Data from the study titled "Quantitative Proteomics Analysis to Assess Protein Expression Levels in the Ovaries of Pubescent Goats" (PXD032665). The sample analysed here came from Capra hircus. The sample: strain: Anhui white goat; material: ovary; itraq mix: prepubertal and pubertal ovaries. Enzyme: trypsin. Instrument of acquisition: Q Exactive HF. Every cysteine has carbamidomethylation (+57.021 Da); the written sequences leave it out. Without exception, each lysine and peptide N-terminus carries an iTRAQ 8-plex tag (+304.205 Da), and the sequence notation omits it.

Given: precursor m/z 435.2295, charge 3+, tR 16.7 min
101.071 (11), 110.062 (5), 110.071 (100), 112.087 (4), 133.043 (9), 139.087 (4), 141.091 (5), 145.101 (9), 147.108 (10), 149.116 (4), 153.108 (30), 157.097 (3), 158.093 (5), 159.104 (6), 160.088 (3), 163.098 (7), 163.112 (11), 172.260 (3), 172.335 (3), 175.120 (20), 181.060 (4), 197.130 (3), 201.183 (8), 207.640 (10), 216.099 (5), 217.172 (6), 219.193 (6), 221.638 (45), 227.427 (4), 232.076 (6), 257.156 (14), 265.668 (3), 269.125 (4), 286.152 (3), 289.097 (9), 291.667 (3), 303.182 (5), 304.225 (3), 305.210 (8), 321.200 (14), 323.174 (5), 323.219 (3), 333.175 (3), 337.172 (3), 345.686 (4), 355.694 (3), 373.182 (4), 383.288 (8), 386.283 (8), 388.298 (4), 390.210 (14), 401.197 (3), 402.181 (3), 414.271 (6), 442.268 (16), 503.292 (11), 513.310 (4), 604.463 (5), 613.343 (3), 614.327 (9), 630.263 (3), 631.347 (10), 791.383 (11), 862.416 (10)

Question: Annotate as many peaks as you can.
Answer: 175.120 (y1 +R), 303.182 (y2 +Q), 390.210 (y3 +S), 503.292 (y4 +L), 631.347 (y5 +Q), 791.383 (y6 +C), 862.416 (y7 +A), 442.268 (b1 +H), 221.638 (b1++), 513.310 (b2 +A), 257.156 (b2++), 337.172 (b3++ +C), 401.197 (b4++ +Q), 158.093 (y1-NH3), 286.152 (y2-NH3), 373.182 (y3-NH3), 613.343 (y5-H2O), 614.327 (y5-NH3), 414.271 (a1), 216.099 (SQ internal), 232.076 (AC internal), 289.097 (CQ internal), 402.181 (CQL internal), 101.071 (Q immonium), 110.071 (H immonium), 112.087 (R-NH3 immonium), 133.043 (C(cam) immonium), 305.210 (whole tag)

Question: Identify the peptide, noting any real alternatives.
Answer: HACQLSQR (0.99)

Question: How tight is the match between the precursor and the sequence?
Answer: Calc. m/z 435.2329, error -7.9 ppm.